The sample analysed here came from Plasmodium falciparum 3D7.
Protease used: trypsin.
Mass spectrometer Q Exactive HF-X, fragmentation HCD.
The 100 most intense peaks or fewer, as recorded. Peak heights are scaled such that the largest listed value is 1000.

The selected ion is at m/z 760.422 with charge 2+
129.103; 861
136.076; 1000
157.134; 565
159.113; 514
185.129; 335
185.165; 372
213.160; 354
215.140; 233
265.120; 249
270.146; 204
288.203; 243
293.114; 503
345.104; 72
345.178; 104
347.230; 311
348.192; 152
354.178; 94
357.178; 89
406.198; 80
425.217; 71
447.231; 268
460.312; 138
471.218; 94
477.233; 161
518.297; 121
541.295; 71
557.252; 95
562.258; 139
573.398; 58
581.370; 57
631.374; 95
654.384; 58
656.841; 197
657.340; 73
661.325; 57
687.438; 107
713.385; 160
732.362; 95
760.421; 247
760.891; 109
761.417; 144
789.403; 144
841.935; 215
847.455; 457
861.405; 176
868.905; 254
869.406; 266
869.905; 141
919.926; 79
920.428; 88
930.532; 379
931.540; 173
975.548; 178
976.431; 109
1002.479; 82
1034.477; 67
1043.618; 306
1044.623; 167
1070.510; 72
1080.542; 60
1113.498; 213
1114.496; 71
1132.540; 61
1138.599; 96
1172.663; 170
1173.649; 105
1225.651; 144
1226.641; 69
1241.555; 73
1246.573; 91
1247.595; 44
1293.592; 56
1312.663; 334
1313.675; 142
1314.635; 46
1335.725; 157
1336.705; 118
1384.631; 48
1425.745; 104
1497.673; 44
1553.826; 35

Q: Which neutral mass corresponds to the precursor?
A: First m/z − 1.00728, then × 2: 1518.829 Da.

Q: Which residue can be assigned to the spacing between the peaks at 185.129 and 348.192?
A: The gap equals 163.063 and corresponds to tyrosine (Y), which has a residue mass of 163.063.

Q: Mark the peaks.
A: y3 +SLK = 347.230, y4 +I = 460.312, y5 +L = 573.398, y6 +N = 687.438, y8 +NE = 930.532, y9 +I = 1043.618, y10 +E = 1172.663, y11 +Y = 1335.725, b2 +AI = 185.129, b3 +Y = 348.192, b4 +E = 477.233, y1-H2O = 129.103, a2 = 157.134, precursor++ = 760.421, int EIN = 357.178, int IYE = 406.198, int INEN = 471.218, immonium Y = 136.076, y8 M+1 = 931.540, y9 M+1 = 1044.623

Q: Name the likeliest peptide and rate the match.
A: AIYEINENLISLK
Reliability: 99%
Alternatives: -

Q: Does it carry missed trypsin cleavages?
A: Zero.

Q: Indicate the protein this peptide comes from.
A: Autophagy-related protein 23, putative (PF3D7_1126700, Q8II97), residues 109 to 121.

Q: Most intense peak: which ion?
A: The peak at m/z 136.076 is immonium Y: the immonium ion of tyrosine.